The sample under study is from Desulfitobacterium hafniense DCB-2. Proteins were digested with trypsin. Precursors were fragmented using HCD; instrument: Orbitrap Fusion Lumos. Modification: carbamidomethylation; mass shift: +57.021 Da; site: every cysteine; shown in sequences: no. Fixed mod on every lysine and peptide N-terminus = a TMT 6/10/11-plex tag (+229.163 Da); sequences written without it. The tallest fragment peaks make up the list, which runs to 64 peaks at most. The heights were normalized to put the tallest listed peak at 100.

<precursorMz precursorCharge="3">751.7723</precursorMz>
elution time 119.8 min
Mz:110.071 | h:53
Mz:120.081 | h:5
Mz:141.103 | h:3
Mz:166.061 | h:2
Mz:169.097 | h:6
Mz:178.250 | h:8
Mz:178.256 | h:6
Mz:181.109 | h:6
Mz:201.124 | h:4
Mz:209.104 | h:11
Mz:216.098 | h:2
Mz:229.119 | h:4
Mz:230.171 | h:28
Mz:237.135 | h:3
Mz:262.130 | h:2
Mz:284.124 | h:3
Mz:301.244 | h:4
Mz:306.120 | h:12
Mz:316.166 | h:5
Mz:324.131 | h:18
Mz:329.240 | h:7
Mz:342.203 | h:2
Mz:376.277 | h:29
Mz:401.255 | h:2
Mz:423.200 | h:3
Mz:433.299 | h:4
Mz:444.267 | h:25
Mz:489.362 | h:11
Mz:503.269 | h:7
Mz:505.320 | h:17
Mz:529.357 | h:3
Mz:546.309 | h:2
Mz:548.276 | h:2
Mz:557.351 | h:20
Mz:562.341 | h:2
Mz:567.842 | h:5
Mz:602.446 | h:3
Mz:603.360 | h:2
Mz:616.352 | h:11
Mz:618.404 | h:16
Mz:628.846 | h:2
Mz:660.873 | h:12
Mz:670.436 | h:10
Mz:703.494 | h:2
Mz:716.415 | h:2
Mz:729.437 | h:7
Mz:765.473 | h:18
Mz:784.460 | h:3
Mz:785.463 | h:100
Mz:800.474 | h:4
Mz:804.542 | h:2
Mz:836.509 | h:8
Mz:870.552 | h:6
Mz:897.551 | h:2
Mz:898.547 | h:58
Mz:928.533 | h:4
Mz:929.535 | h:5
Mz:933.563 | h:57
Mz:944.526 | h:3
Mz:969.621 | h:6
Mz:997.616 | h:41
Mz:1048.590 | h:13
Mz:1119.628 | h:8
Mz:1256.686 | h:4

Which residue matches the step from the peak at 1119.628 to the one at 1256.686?
Here the gap is 137.058, a match for histidine (H) with its residue mass of 137.059.

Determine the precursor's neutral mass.
In daltons, 2252.295, from (m/z − 1.00728) × 3.

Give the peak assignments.
y_1 +K 376.277 | y_2 +E 505.320 | y_3 +L 618.404 | y_4 +F 765.473 | y_5 +A 836.509 | y_6 +P 933.563 | y_7 +D 1048.590 | y_8 +A 1119.628 | y_9 +H 1256.686 | y_9++ 628.846 | b_1 +V 329.240 | b_2 +D 444.267 | b_3 +I 557.351 | b_4 +I 670.436 | b_5 +D 785.463 | b_6 +L 898.547 | b_7 +V 997.616 | b_8++ +H 567.842 | b_9++ +A 603.360 | b_10++ +D 660.873 | a_1 301.244 | a_3 529.357 | a_6 870.552 | a_7 969.621 | int PA-CO 141.103 | int PA 169.097 | int HA-CO 181.109 | int DI-CO 201.124 | int HA 209.104 | int DI 229.119 | int VH 237.135 | int ADP 284.124 | int PAF 316.166 | int HAD 324.131 | int DII 342.203 | int VHAD 423.200 | Imm-H 110.071 | Imm-F 120.081 | tag ion 230.171

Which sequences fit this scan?
  VDIIDLVHADPAFLEK - very high, 99%

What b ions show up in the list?
b1, b2, b3, b4, b5, b6, b7, b8, b9 and b10.

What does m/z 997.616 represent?
Peak at m/z 997.616, assigned b_7: the first 7 residues (VDIIDLV), charge 1+.